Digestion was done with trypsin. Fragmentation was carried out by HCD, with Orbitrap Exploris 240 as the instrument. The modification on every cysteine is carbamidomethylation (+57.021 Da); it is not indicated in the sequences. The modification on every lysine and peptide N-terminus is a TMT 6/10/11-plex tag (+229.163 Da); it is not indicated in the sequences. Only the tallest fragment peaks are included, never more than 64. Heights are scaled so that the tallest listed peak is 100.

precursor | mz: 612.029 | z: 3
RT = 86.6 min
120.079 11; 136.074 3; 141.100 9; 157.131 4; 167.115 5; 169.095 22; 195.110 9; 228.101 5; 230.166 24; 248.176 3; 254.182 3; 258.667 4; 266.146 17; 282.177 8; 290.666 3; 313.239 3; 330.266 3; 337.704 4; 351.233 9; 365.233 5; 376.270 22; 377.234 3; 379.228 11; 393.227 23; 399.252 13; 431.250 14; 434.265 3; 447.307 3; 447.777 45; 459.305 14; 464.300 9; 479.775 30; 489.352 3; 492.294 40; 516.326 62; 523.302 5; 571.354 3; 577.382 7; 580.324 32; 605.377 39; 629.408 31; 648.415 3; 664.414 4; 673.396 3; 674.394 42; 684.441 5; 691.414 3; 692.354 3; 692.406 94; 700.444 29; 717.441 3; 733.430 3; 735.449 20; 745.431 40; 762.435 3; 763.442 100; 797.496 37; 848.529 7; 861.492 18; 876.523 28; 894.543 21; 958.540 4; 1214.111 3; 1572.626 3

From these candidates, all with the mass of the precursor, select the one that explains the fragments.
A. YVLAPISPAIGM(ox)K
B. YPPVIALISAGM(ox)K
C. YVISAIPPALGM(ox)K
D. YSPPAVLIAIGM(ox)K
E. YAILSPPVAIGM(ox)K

YVISAIPPALGM(ox)K, candidate C.

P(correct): 99%
Peak assignments: 136.074: imm Y | 141.100: internal-PA-CO | 167.115: internal-PP-CO | 169.095: internal-PA | 195.110: internal-PP | 230.166: whole tag | 258.667: y3-CH4SO^2+ | 266.146: internal-PPA | 282.177: internal-AIP | 290.666: y3^2+ | 365.233: a1 | 376.270: y1 | 379.228: internal-AIPP | 393.227: b1 | 399.252: y6-CH4SO^2+ | 431.250: y6^2+ | 447.777: y7-CH4SO^2+ | 459.305: y2-CH4SO | 464.300: a2 | 479.775: y7^2+ | 492.294: b2 | 516.326: y3-CH4SO | 523.302: y2 | 577.382: a3 | 580.324: y3 | 605.377: b3 | 629.408: y4-CH4SO | 664.414: a4 | 674.394: b4-H2O | 692.406: b4 | 700.444: y5-CH4SO | 735.449: a5 | 745.431: b5-H2O | 763.442: b5 | 797.496: y6-CH4SO | 848.529: a6 | 861.492: y6 | 876.523: b6 | 894.543: y7-CH4SO | 958.540: y7